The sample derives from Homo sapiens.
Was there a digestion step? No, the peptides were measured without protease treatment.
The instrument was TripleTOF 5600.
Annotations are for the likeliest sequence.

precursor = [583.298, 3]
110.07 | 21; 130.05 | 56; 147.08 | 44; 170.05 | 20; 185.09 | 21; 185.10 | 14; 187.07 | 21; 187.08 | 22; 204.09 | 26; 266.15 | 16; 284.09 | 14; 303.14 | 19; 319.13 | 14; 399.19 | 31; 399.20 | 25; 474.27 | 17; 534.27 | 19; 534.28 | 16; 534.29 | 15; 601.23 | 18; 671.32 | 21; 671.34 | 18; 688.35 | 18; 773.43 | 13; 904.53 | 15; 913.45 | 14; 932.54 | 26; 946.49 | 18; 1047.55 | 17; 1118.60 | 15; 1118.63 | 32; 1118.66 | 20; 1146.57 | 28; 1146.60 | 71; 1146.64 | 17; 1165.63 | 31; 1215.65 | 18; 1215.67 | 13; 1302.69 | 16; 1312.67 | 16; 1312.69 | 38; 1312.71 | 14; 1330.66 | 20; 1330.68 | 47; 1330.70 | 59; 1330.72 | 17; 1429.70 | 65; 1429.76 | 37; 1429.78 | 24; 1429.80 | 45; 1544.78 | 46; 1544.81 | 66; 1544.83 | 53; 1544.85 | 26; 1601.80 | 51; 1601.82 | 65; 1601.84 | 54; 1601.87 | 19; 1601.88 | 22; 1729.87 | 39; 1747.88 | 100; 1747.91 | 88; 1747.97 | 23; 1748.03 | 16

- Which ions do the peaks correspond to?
  imm. H = 110.07; y1-NH3 = 130.05; y1 = 147.08; y2-NH3 = 187.07; y2 = 204.09; y3 = 319.13; internal PSVD = 399.19; b4 = 534.27; b5 = 671.32; b7 = 946.49; a9 = 1118.60; b9 = 1146.60; a11 = 1302.69; b11-H2O = 1312.69; b11 = 1330.70; b12 = 1429.76; b13 = 1544.78; b14 = 1601.80; precursor = 1747.88

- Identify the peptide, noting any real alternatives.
  VDYRHKFSLPSVDGQ (99%)

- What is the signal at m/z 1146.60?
  m/z 1146.60 corresponds to b9, i.e. the first 9 residues (VDYRHKFSL), charge 1+.

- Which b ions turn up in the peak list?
  b4, b5, b7, b9, b11, b12, b13 and b14.